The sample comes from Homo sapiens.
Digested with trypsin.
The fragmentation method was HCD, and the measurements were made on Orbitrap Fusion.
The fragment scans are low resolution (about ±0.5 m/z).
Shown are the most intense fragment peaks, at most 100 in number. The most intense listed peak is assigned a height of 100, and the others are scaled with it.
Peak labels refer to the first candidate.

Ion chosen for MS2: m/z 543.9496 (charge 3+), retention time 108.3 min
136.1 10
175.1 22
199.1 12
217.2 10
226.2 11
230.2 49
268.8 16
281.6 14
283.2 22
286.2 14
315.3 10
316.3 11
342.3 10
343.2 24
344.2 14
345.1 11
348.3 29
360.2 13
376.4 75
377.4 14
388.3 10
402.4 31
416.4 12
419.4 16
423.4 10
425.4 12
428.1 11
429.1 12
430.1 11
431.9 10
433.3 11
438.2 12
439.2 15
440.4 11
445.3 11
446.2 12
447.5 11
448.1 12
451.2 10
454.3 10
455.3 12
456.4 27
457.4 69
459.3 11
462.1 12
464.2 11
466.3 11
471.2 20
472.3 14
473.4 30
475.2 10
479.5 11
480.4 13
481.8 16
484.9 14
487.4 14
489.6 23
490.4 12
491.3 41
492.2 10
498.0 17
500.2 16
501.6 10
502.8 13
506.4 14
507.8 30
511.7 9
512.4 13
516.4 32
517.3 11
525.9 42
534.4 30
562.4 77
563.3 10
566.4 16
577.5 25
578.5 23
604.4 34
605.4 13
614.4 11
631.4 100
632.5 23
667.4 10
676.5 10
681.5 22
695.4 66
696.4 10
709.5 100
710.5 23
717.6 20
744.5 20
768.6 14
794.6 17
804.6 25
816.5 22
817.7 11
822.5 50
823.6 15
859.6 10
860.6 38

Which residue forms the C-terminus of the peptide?
R = arginine.

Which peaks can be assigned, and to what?
y1 +R 175.1, y3 +FE 451.2, y5 +PM[Oxidation] 695.4, y5++ 348.3, b2 +[TMT6plex]-TA 402.4, b3 +C[Carbamidomethyl] 562.4, b4 +F 709.5, b5 +L 822.5, y2-H2O 286.2, y3-H2O 433.3, a3 534.4, b3 M+1 563.3, y5 M+1 696.4, b4 M+1 710.5, b5 M+1 823.6

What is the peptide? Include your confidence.
[TMT6plex]-TAC[Carbamidomethyl]FLLPM[Oxidation]FER (fairly confident, 90%)

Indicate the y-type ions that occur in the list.
y1, y3 and y5.

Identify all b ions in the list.
b2, b3, b4 and b5.

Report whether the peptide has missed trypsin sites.
Missed sites: 0.

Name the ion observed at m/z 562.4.
m/z 562.4, ion b3, the first 3 residues (TAC), charge 1+.